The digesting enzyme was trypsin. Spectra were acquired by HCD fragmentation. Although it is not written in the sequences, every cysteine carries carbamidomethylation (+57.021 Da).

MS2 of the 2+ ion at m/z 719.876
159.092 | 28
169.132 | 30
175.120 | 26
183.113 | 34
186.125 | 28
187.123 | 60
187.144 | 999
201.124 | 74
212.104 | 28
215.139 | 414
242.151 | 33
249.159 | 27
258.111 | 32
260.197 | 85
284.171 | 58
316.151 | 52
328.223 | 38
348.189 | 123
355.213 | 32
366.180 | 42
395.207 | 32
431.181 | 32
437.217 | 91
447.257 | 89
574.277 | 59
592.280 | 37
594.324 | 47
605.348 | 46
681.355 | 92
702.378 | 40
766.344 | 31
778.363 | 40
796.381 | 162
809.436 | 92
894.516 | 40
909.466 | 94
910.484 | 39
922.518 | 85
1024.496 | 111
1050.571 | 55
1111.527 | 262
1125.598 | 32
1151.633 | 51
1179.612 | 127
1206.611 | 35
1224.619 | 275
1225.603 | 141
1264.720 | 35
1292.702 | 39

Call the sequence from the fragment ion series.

The precursor, m/z 719.876 with charge state 2+, has neutral mass 1437.737 Da.

Reading from the C-terminal end, the y series starts at water plus a proton (19.018):
y(n) 348.189: +329.171 = a gap, not read here
y(n) 447.257: +99.068 = V
y(n) 594.324: +147.067 = F
y(n) 681.355: +87.031 = S
y(n) 796.381: +115.026 = D
y(n) 909.466: +113.085 = L/I
y(n) 1024.496: +115.030 = D
y(n) 1111.527: +87.031 = S
y(n) 1224.619: +113.092 = L/I
From: last y ion; to: whole peptide (MH+); difference: 214.13 = a gap consistent with L/I + T

The b ladder begins at 1.007 (a proton) and is read from the N-terminus:
b2 215.139: +214.132 = a gap consistent with L/I + T
b3 328.223: +113.084 = L/I

The steps fix <gap 214.132>LSDLDSFV<gap 329.171>, where a mass stands for residues that they leave open. Any L could be I.

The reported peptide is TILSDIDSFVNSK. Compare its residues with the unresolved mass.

- TI: calculated 214.132, observed 214.132
- NSK: calculated 329.170, observed 329.171
Calculated mass 1437.735 Da; observed 1437.737 Da.

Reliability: confident, 99%
Ions assigned: 348.189 (y3 +NSK) | 447.257 (y4 +V) | 594.324 (y5 +F) | 681.355 (y6 +S) | 796.381 (y7 +D) | 909.466 (y8 +I) | 1024.496 (y9 +D) | 1111.527 (y10 +S) | 1224.619 (y11 +L) | 215.139 (b2 +TI) | 328.223 (b3 +L) | 1206.611 (y11-H2O) | 187.144 (a2) | 183.113 (int. LS-H2O) | 201.124 (int. LS) | 316.151 (int. LSD)